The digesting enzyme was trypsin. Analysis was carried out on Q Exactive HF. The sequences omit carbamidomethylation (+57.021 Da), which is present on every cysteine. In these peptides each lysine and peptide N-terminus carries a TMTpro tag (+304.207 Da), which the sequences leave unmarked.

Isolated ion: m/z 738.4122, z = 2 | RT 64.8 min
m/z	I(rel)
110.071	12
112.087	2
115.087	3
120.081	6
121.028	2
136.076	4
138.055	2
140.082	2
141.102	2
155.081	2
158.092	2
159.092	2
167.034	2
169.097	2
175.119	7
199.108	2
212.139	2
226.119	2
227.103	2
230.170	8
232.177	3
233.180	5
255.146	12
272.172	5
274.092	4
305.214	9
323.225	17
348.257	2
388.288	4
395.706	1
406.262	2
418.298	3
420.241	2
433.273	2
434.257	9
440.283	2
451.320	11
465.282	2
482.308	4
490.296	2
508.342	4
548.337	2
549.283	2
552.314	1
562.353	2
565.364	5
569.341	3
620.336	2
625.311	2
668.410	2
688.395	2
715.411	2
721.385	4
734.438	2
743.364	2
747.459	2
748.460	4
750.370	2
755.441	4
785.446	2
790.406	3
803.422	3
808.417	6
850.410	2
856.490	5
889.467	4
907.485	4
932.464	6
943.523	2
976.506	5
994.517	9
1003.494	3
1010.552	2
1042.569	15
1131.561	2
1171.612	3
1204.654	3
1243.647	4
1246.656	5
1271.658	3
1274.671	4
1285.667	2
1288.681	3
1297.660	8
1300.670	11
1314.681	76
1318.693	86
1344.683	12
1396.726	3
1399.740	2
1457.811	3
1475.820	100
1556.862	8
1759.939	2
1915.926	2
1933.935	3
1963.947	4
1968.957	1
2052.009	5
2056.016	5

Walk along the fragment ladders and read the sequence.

The precursor has m/z 738.4122 and charge 2+, which gives a neutral mass of 1474.810 Da.

Reading the y ions from the C-terminus, with water plus a proton (19.018) as the start:
y1 175.119: +156.101 = R
y2 272.172: +97.053 = P
y4 482.308: +210.136 = a gap, perhaps L/I + P
y5 569.341: +87.033 = S
y6 668.410: +99.069 = V
y7 755.441: +87.031 = S
y8 856.490: +101.049 = T
y9 1042.569: +186.079 = W
Whole peptide (MH+) minus the last y ion: 433.25 = E with the terminal +304.21

Start at 1.007 (a proton) and follow the b series from the N-terminus:
b1 434.257: +433.250 = E with the terminal +304.21
b2 620.336: +186.079 = W
b3 721.385: +101.049 = T
b4 808.417: +87.032 = S
b5 907.485: +99.068 = V
b6 994.517: +87.032 = S
b8 1204.654: +210.137 = a gap, perhaps L/I + P
Step from the last b ion to MH+ less water: 253.15 = a gap, perhaps P + R

That gives EWTSVS[210.137]PR; these steps do not settle the rest.

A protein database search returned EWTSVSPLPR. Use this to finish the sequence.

210.137 Da is PL, whose residues add up to 210.137.
Peptide mass: 1474.810 Da (calculated).

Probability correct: 99%
Interpreted peaks:
  112.087 R-NH3 immonium
  158.092 y1-NH3
  159.092 W immonium
  175.119 y1
  255.146 y2-NH3
  272.172 y2
  305.214 intact tag
  406.262 a1
  434.257 b1
  465.282 y4-NH3
  482.308 y4
  552.314 y5-NH3
  569.341 y5
  620.336 b2
  668.410 y6
  721.385 b3
  755.441 y7
  790.406 b4-H2O
  808.417 b4
  856.490 y8
  889.467 b5-H2O
  907.485 b5
  976.506 b6-H2O
  994.517 b6
  1042.569 y9
  1204.654 b8
  1475.820 parent